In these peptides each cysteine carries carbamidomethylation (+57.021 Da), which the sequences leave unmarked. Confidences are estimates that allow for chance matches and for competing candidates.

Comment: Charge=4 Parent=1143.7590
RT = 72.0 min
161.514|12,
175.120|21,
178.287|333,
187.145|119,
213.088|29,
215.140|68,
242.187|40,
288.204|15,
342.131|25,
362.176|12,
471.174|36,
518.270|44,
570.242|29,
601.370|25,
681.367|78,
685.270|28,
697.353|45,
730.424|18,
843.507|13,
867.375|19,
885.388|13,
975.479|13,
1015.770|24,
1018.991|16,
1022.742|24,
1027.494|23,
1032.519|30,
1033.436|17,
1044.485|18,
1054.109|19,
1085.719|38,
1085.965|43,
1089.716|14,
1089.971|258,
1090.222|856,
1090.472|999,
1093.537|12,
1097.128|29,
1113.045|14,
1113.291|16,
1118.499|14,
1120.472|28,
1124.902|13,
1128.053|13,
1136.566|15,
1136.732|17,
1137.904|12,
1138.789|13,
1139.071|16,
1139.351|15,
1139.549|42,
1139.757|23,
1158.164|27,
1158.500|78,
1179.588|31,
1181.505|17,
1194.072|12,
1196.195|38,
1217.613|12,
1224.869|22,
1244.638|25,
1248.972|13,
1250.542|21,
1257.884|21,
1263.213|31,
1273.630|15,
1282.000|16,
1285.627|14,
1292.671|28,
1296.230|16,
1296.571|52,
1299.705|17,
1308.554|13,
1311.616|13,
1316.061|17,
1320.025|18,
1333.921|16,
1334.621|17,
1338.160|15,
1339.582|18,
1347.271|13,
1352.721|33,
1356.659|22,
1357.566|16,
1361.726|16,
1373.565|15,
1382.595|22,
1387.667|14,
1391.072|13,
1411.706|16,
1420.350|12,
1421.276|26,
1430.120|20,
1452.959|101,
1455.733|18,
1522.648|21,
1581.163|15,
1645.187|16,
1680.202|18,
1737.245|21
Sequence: TLPDEEVDSILAEDGEIDMHCDYCGN(+0.98)HYLFNAMDIAEIR
Estimated probability: 70%
Other contenders: TLPDEEVDSILAEDGEIDMHCDYCGNHYLFNAMDIAEIR picked at isotope +1 (15%)
Observed mass: 4571.007 Da
Fragment matches (best match): 175.120 y1, 187.145 a2, 215.140 b2, 288.204 y2, 601.370 y5, 1015.770 y25(3+), 1032.519 y9, 1044.485 y17(2+), 1054.109 y26(3+), 1090.222 y37(4+), 1090.472 y37(4+) iso1, 1097.128 y27(3+), 1118.499 y38(4+), 1158.500 y29(3+), 1179.588 y10, 1196.195 y30(3+), 1250.542 y20(2+), 1292.671 y11, 1296.571 y33(3+), 1316.061 y21(2+), 1339.582 y34(3+), 1373.565 y22(2+), 1382.595 y35(3+), 1430.120 y23(2+), 1455.733 y12, 1645.187 y27(2+), 1737.245 y29(2+)

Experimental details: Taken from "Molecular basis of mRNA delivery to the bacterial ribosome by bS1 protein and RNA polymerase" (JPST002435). Taxon: Escherichia coli. Recorded for this sample: fraction: peptide SEC fraction 5. The proteins had been digested by trypsin. Instrument used: Orbitrap Fusion Lumos. Fragmentation used: HCD.